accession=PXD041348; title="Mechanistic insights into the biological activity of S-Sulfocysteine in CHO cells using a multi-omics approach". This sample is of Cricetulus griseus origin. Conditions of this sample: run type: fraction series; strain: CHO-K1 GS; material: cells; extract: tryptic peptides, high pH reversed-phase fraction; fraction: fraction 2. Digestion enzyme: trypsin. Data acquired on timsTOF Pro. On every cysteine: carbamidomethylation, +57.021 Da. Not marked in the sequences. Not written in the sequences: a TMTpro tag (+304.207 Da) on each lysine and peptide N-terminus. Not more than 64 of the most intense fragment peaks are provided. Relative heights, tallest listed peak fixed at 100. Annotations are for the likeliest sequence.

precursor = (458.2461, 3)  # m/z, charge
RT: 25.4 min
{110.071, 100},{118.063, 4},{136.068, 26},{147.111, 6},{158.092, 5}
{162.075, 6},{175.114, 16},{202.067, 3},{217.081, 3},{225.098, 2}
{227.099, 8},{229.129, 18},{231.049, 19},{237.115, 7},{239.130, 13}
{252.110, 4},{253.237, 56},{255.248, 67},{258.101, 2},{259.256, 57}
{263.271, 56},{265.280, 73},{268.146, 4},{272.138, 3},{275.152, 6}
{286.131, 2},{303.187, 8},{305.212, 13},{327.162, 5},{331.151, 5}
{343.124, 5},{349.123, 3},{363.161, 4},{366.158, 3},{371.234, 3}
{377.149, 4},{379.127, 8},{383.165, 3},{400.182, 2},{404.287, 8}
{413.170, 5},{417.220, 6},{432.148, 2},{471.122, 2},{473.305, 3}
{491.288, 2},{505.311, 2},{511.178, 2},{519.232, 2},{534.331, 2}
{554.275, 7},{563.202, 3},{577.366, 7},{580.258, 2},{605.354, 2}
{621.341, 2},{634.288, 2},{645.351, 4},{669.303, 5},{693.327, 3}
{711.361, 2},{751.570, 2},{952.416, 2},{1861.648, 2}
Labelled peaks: y3 417.220, y4 554.275, y5 669.303, b1 404.287, b3 605.354, y1-NH3 158.092, y8-NH3 952.416, b2-H2O 473.305, a3 577.366, immonium H 110.071, tag ion 305.212
Best hit: VSNVDHNQR (confidence 0.99)
PTMs: only the fixed ones | Molecular formula: C50[13C]7H94N18[15N]2O19 | Monoisotopic mass: 1371.7180 Da | Matched intensity: 22% | Backbone bonds with an ion: 5 of 8 | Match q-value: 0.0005 | Order not fixed by the main ion series: S2-N3, N7-R9